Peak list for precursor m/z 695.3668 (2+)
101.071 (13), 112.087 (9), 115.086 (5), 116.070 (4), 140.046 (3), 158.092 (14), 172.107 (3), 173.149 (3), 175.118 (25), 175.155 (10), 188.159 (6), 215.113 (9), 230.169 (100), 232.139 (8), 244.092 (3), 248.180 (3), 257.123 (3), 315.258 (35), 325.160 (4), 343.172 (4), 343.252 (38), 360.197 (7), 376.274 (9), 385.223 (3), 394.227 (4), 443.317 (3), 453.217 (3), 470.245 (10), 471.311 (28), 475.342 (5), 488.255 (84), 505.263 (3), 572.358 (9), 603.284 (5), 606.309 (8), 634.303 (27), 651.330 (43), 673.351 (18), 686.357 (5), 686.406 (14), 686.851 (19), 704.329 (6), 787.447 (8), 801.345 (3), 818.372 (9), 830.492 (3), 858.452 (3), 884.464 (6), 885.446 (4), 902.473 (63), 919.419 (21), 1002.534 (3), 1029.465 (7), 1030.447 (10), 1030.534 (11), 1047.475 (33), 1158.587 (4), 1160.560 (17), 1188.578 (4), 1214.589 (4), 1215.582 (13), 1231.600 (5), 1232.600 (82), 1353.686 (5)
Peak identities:
* 230.169 = tag ion
* 488.255 = y4
* 902.473 = b6
* 343.252 = b1
* 315.258 = a1
* 1047.475 = y9
* 471.311 = b2
* 175.118 = y1
* 919.419 = y8
* 686.851 = parent-NH3 2+
* 158.092 = y1-NH3
* 686.406 = b4
* 101.071 = Q immonium
* 1030.534 = b7
* 1030.447 = y9-NH3
* 470.245 = y4-H2O
* 572.358 = b3
* 112.087 = R-NH3 immonium
* 215.113 = y2-NH3
* 818.372 = y7
* 232.139 = y2
* 787.447 = b5
* 1029.465 = y9-H2O
* 360.197 = y3
* 704.329 = y6
* 884.464 = b6-H2O
* 603.284 = y5
* 686.357 = parent-H2O 2+
* 1158.587 = b8
* 885.446 = b6-NH3
* 343.172 = y3-NH3
* 1002.534 = a7
* 443.317 = a2
* 244.092 = internal-DQ
* 257.123 = internal-QQ
* 801.345 = y7-NH3
Leading candidate: [TMT6plex]-IQTNTDQQGR (very high)
Modified residues: a TMT 6/10/11-plex tag on the N-terminus
Elemental formula: C53[13C]4H97N18[15N]O21
Precursor error: -1.5 ppm
Matched intensity: 68%
Cleavages seen: 9 of 9
Source protein: Protein DD3-3 (NEMVEDRAFT_v1g239646, A7RNS1)
Residues: 370-379
Protein's organism: Nematostella vectensis
Stretches of unproven order: none

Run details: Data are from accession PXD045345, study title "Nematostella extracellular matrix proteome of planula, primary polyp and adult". The sample comes from Nematostella vectensis. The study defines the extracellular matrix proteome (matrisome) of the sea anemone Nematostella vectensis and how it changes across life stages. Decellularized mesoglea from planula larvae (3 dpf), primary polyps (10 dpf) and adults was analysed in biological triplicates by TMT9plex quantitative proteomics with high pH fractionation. Protease for the digest: trypsin. Instrument used: Q Exactive.